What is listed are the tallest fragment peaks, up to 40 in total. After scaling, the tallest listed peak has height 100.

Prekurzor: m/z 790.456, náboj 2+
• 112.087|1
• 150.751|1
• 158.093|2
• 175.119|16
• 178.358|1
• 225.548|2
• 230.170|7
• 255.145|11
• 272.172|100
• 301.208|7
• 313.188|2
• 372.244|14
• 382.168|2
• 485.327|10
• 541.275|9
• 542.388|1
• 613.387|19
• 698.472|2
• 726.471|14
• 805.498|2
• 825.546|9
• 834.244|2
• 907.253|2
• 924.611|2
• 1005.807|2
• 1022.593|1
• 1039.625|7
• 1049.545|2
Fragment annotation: 112.087 -> R-NH3 immonium; 158.093 -> y1-NH3; 175.119 -> y1; 230.170 -> intact tag; 255.145 -> y2-NH3; 272.172 -> y2; 301.208 -> b1; 313.188 -> internal-ALQ; 372.244 -> b2; 485.327 -> b3; 541.275 -> y5; 613.387 -> b4; 698.472 -> a5; 726.471 -> b5; 825.546 -> b6; 924.611 -> b7; 1039.625 -> b8
Candidate peptides: {"[+229.1629]-AALQLVVDPGDPR": "confident"}
Mods: a TMT 6/10/11-plex tag on the N-terminus
Chemical formula: C67[13C]4H119N18[15N]O21
Monoisotopic mass: 1578.8932 Da
Backbone bonds with an ion: 10 of 12
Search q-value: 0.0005
Measured neutral mass: 1578.897 Da

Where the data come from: Species sampled: Homo sapiens. Kinobeads competition pull-down with PARP inhibitors (olaparib, talazoparib, niraparib) in a lysate mix of human cell lines and placenta, in a 9-point dose-response with TMT quantification. The aim is to find kinase off-targets of each inhibitor. Sample details: material: lysate mix of HEK293, K-562, HepG2 cells and placenta; method: kinobeads pull-down, TMT labelled. Protease used: trypsin.